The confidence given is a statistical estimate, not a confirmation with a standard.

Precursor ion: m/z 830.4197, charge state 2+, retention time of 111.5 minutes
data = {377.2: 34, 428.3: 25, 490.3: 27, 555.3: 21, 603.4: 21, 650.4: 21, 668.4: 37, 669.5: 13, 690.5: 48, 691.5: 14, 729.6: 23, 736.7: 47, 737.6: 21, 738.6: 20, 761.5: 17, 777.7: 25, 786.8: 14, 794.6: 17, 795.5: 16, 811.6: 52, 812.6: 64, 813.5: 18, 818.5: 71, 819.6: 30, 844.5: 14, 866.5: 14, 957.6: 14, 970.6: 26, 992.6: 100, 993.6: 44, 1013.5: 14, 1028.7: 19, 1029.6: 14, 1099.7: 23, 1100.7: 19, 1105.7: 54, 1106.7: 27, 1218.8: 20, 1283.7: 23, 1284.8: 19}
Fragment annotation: y3 (377.2), y4 (490.3), b5 (555.3), y5 (603.4), b6-H2O (650.4), b6 (668.4), b6 M+1 (669.5), y6 (690.5), y6 M+1 (691.5), y13-H2O²⁺ (729.6), y7 (761.5), y8 (818.5), y8 M+1 (819.6), b9 (970.6), y9 (992.6), y9 M+1 (993.6), y10 (1105.7), y10 M+1 (1106.7), y11 (1218.8), b12 (1283.7), b12 M+1 (1284.8)
Peptide call: SPQELLC(+71.04)GASLISDR, 0.90
Monoisotopic mass: 1658.8298 Da | Precursor error: -3.0 ppm | Residues whose order the peaks leave open: S1-E4, S13-R15

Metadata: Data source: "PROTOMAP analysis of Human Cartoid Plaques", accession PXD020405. The sample originates from Homo sapiens. The sample: material: carotid atherosclerotic plaque tissue; clinical group: carotid atherosclerosis; method: SDS-PAGE in-gel tryptic digest, label-free LC-MS/MS; fraction: gel band 1. The proteins underwent trypsin digestion. MS2 fragmentation method: CID. The fragment scans are low resolution (about ±0.5 m/z).